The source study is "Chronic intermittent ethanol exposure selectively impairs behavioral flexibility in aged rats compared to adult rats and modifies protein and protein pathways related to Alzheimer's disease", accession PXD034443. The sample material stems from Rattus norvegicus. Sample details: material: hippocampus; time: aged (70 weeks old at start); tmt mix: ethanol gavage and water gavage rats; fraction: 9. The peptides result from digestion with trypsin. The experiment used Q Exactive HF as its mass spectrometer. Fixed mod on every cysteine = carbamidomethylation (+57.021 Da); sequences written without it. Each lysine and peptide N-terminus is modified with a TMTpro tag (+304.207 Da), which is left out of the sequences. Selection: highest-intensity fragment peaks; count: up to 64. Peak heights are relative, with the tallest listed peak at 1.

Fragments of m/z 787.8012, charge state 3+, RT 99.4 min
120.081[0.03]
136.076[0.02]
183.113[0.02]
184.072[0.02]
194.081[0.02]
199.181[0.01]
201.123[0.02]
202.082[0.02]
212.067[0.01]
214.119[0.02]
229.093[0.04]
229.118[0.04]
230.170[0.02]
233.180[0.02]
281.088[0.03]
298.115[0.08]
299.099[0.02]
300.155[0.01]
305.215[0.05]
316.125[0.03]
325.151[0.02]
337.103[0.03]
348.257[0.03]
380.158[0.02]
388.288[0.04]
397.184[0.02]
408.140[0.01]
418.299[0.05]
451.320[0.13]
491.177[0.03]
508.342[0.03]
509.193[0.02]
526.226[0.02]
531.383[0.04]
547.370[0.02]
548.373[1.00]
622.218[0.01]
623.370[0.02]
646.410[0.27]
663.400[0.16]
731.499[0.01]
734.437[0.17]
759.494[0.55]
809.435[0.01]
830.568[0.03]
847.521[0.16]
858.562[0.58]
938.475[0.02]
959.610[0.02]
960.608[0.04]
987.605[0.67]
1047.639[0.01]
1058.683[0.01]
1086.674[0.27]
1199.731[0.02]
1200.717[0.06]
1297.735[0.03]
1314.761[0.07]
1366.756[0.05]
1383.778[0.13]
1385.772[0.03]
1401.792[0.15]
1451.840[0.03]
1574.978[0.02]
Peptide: LLDLVEVNNSILADPK (0.99)
Elemental formula: C94[13C]14H183N21[15N]4O32
Monoisotopic mass: 2360.3812 Da
Matched intensity: 88%
Backbone bonds with an ion: 15 of 15
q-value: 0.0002
Species: Rattus norvegicus
Neutral mass: 2360.382 Da
Peaks accounted for:
451.320	y(1)
548.373	y(2)
663.400	y(3)
734.437	y(4)
847.521	y(5)
960.608	y(6)
1047.639	y(7)
418.299	b(1)
531.383	b(2)
646.410	b(3)
759.494	b(4)
858.562	b(5)
987.605	b(6)
1086.674	b(7)
1200.717	b(8)
1314.761	b(9)
1401.792	b(10)
1297.735	b(9)-NH3
1383.778	b(10)-H2O
731.499	a(4)
830.568	a(5)
959.610	a(6)
1058.683	a(7)
183.113	int(SI-H2O)
184.072	int(NS-H2O)
201.123	int(SI)
202.082	int(NS)
214.119	int(VN)
229.093	int(NN)
229.118	int(LD)
298.115	int(NNS-H2O)
300.155	int(LAD)
316.125	int(NNS)
305.215	whole tag